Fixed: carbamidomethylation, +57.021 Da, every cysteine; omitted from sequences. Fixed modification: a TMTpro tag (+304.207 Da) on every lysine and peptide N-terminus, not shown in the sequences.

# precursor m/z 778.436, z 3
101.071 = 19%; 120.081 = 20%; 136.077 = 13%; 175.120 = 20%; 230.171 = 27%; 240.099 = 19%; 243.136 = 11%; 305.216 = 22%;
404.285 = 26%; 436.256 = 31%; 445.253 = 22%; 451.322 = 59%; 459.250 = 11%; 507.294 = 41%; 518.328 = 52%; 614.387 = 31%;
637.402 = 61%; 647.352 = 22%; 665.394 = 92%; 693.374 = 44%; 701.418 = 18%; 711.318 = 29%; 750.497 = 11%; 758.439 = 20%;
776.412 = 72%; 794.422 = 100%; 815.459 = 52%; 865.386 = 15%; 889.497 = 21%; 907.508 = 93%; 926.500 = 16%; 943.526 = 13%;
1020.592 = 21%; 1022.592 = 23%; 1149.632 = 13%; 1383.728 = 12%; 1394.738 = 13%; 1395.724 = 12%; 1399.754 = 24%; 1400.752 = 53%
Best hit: MAWTLIEQLQGGSYK
P(correct): 99%
Could also be: n/a
Molecular formula: C94[13C]14H171N21[15N]4O29S; Calculated monoisotopic mass: 2332.2746 Da; Bonds covered: 13 of 14; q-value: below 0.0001; From protein: Gamma-aminobutyric acid type B receptor subunit 1 (Gabbr1, Q9WV18); Location: 533-547; Observed mass: 2332.286 Da
Ions assigned:
immonium Q	101.071
immonium Y	136.077
int. IE	243.136
cleaved tag	305.216
b1	436.256
y1	451.322
b2	507.294
y2	614.387
b3	693.374
y3	701.418
y4	758.439
b4-18	776.412
b4	794.422
y5	815.459
b5-18	889.497
b5	907.508
y6-17	926.500
y6	943.526
b6	1020.592
b7	1149.632

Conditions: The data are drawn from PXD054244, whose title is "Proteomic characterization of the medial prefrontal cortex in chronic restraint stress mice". The sample is from Mus musculus. Experimental condition: material: medial prefrontal cortex. Digestion protease: trypsin. Instrument: Orbitrap Fusion Lumos.